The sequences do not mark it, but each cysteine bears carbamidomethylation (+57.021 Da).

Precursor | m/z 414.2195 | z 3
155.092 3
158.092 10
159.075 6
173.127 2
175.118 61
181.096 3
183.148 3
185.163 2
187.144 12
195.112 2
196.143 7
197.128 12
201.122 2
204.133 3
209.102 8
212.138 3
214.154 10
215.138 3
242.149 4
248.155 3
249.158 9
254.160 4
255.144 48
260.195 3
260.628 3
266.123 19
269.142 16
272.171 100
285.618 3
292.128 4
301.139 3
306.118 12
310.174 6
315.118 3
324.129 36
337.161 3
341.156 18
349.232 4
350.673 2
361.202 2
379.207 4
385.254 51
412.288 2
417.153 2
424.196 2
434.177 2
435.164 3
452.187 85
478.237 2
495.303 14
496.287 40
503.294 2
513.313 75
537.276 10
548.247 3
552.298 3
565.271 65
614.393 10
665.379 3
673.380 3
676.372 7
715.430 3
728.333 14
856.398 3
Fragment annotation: 158.092 = y(1)-NH3; 159.075 = a(2); 175.118 = y(1); 209.102 = int AH; 214.154 = int QL-CO; 242.149 = int QL; 254.160 = y(2)-H2O; 255.144 = y(2)-NH3; 266.123 = int HQ; 272.171 = y(2); 292.128 = int YQ; 306.118 = b(3)-H2O; 324.129 = b(3); 337.161 = int AHQ; 379.207 = int HQL; 385.254 = y(3); 424.196 = a(4); 434.177 = b(4)-H2O; 435.164 = b(4)-NH3; 452.187 = b(4); 495.303 = y(4)-H2O; 496.287 = y(4)-NH3; 513.313 = y(4); 537.276 = a(5); 548.247 = b(5)-NH3; 565.271 = b(5); 676.372 = y(5); 728.333 = b(6); 856.398 = b(7)
Candidate peptides:
- DAHQLYQIPR - 0.99
Theoretical neutral mass: 1239.6360 Da
Mass error: +0.5 ppm
Intensity explained: 81%
Bond coverage: 7 of 9
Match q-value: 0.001
Residues the ladder does not order: D1-H3

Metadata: For digestion, trypsin was used. Spectrometer: Q Exactive.